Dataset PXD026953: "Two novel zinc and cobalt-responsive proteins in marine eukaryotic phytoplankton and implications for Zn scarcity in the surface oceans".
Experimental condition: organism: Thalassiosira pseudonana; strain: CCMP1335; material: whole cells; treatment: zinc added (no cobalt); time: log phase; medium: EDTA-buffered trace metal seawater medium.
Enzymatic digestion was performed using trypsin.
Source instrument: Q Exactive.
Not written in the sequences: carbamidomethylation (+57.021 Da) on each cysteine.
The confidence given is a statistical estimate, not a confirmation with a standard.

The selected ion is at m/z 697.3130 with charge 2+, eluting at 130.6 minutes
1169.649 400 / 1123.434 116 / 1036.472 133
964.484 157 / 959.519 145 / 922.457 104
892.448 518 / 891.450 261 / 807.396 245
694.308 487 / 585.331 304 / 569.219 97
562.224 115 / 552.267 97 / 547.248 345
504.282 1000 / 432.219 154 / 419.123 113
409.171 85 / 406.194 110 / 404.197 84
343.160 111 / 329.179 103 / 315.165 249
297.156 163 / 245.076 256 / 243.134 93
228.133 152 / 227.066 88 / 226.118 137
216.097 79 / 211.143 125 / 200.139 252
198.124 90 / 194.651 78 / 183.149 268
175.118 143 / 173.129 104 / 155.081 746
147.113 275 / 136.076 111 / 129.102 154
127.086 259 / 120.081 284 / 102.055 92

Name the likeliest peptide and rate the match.
EDLNDLFDEQR - 0.99

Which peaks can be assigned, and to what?
102.055 (a1) | 120.081 (immonium F) | 175.118 (y1) | 227.066 (b2-H2O) | 245.076 (b2) | 343.160 (DLN internal) | 404.197 (y6++) | 432.219 (y3) | 547.248 (y4) | 569.219 (b5-H2O) | 694.308 (y5) | 807.396 (y6) | 1036.472 (y8)

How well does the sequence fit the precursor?
Theoretical m/z 697.3151; mass error -3.1 ppm.